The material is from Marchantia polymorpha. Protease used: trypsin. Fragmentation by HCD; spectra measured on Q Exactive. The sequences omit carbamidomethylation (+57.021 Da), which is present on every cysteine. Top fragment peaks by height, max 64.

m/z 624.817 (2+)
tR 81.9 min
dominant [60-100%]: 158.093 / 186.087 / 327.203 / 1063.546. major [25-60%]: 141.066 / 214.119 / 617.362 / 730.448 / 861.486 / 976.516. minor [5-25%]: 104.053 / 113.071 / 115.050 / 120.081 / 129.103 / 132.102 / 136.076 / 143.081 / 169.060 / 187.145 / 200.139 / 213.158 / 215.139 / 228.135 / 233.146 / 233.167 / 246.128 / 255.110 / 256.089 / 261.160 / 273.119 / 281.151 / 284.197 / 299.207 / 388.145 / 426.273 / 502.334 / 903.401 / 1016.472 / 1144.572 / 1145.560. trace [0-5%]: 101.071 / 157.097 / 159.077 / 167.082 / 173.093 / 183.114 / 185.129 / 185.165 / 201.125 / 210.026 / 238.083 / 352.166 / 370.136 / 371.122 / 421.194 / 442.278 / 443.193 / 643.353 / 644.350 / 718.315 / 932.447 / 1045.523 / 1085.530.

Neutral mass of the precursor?
(m/z − 1.00728) × 2 = 1247.619 Da.

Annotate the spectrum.
132.102: y1
233.146: y2
502.334: y4
617.362: y5
730.448: y6
861.486: y7
976.516: y8
1063.546: y9
186.087: b2
273.119: b3
388.145: b4
903.401: b8
1016.472: b9
215.139: y2-H2O
1045.523: y9-H2O
169.060: b2-NH3
255.110: b3-H2O
256.089: b3-NH3
370.136: b4-H2O
371.122: b4-NH3
443.193: b8-H2O 2+
158.093: a2
141.066: internal-AS-H2O
159.077: internal-AS
104.053: M immonium

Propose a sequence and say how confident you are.
NASDMLDRLTL (0.99)

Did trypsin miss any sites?
The number of missed sites is 1: after R8.

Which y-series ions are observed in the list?
y1, y2, y4, y5, y6, y7, y8 and y9.